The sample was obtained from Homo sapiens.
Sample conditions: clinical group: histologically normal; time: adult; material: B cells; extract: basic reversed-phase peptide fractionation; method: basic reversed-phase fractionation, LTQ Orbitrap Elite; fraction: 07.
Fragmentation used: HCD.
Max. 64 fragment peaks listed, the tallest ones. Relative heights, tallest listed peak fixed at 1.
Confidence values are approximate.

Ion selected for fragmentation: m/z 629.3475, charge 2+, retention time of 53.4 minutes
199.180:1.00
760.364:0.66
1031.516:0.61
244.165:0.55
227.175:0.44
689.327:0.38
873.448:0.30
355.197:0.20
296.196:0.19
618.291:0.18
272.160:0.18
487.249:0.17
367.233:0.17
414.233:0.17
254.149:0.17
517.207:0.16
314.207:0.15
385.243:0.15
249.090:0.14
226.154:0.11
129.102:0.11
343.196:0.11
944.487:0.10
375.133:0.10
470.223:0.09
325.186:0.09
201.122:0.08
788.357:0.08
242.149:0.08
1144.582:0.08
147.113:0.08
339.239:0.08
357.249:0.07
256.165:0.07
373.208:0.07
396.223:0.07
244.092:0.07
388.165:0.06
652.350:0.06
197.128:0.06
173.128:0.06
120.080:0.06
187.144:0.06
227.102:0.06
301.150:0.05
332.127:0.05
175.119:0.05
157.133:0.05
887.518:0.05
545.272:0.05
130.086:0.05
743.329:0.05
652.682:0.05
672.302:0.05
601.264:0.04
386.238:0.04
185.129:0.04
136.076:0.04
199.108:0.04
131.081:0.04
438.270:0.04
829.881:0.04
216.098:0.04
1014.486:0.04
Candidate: ILSAIAAMNEPK
Confidence in the match: near certain
Alternatives: none
Mods: none | Monoisotopic mass: 1256.6799 Da | Precursor error: +0.5 ppm | Matched intensity: 80% | Backbone bonds with an ion: 10 of 11 | Observed mass: 1256.680 Da
Peaks accounted for:
199.180:1.00 a2
760.364:0.66 y7
1031.516:0.61 y10
244.165:0.55 y2
227.175:0.44 b2
689.327:0.38 y6
873.448:0.30 y8
355.197:0.20 y3-H2O
296.196:0.19 b3-H2O
618.291:0.18 y5
272.160:0.18 int LSA
487.249:0.17 y4
367.233:0.17 b4-H2O
414.233:0.17 unknown
254.149:0.17 int LSA-H2O
517.207:0.16 unknown
314.207:0.15 b3
385.243:0.15 b4
249.090:0.14 unknown
226.154:0.11 y2-H2O
129.102:0.11 y1-H2O
343.196:0.11 int SAIA
944.487:0.10 y9
375.133:0.10 int MNE
470.223:0.09 y4-NH3
325.186:0.09 unknown
201.122:0.08 int LS
788.357:0.08 unknown
242.149:0.08 unknown
1144.582:0.08 unknown
147.113:0.08 y1
339.239:0.08 unknown
357.249:0.07 a4
256.165:0.07 int AIA
373.208:0.07 y3
396.223:0.07 unknown
244.092:0.07 int NE
388.165:0.06 int AAMN
652.350:0.06 unknown
197.128:0.06 unknown
173.128:0.06 int LS-CO
120.080:0.06 unknown
187.144:0.06 unknown
227.102:0.06 int EP
301.150:0.05 unknown
332.127:0.05 unknown
175.119:0.05 unknown
157.133:0.05 int AI-CO
887.518:0.05 unknown
545.272:0.05 unknown
130.086:0.05 y1-NH3
743.329:0.05 unknown
652.682:0.05 unknown
672.302:0.05 y6-NH3
601.264:0.04 y5-NH3
386.238:0.04 unknown
185.129:0.04 int AI
136.076:0.04 unknown
199.108:0.04 int EP-CO
131.081:0.04 unknown
438.270:0.04 unknown
829.881:0.04 unknown
216.098:0.04 int NE-CO
1014.486:0.04 y10-NH3